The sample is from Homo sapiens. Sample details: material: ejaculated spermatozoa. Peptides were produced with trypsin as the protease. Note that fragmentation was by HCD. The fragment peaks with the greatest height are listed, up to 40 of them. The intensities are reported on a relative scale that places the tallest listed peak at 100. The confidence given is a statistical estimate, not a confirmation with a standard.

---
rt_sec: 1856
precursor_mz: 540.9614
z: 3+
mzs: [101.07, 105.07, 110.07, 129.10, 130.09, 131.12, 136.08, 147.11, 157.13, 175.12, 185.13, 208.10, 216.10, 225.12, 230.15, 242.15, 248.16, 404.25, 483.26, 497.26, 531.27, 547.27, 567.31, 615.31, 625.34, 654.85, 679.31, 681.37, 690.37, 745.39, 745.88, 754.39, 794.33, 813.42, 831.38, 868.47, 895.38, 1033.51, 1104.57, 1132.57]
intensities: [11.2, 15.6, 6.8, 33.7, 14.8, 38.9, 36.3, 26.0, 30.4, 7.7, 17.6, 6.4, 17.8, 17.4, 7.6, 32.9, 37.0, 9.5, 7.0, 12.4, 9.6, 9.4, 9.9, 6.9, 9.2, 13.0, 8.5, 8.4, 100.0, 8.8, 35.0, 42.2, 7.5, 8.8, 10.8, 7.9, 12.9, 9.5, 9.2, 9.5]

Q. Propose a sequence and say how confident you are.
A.
#1 IQALDRGTAQYGVTK - 99%

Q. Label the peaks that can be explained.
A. 101.07: Q immonium | 129.10: y1-H2O | 130.09: y1-NH3 | 136.08: Y immonium | 147.11: y1 | 157.13: internal AL-CO | 185.13: internal AL | 225.12: b2-NH3 | 230.15: y2-H2O | 242.15: b2 | 248.16: y2 | 404.25: y4 | 567.31: y5 | 654.85: y12^2+ | 681.37: y13-H2O^2+ | 690.37: y13^2+ | 745.39: y14-H2O^2+ | 745.88: y14-NH3^2+ | 754.39: y14^2+